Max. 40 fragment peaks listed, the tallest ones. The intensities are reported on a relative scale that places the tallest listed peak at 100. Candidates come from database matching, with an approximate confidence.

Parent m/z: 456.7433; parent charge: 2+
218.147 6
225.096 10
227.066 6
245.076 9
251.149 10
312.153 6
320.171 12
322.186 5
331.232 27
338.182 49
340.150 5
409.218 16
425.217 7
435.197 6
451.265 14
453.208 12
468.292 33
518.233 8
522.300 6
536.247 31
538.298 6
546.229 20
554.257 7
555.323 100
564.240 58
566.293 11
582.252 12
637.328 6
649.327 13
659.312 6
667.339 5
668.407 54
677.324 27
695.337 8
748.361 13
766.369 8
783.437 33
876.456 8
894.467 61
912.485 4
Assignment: EDLSHLAK, confident
Molecular formula: C39H65N11O14 | Calculated monoisotopic mass: 911.4712 Da | Precursor mass error: +0.9 ppm | Matched intensity: 74% | Backbone bonds with an ion: 7 of 7 | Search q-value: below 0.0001 | From protein: Glycosyltransferase (CCNA_00466, A0A0H3C5G9) | Position in protein: 276-283 | Neutral mass: 911.472 Da
Fragment annotation:
218.147  y2+
225.096  internal SH
227.066  b2-H2O+
245.076  b2+
251.149  internal HL
320.171  internal LSH-H2O
322.186  internal HLA
331.232  y3+
338.182  internal LSH
340.150  b3-H2O+
409.218  internal SHLA
451.265  y4-NH3+
453.208  internal DLSH
468.292  y4+
538.298  y5-NH3+
554.257  a5+
555.323  y5+
564.240  b5-H2O+
582.252  b5+
667.339  a6+
668.407  y6+
677.324  b6-H2O+
695.337  b6+
748.361  b7-H2O+
766.369  b7+
783.437  y7+

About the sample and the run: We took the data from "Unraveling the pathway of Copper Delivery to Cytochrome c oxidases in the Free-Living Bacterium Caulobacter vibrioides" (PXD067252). The sample was obtained from Caulobacter vibrioides NA1000. Experimental condition: strain: NA1000; material: whole cells. Enzyme: trypsin. Source instrument: timsTOF Pro.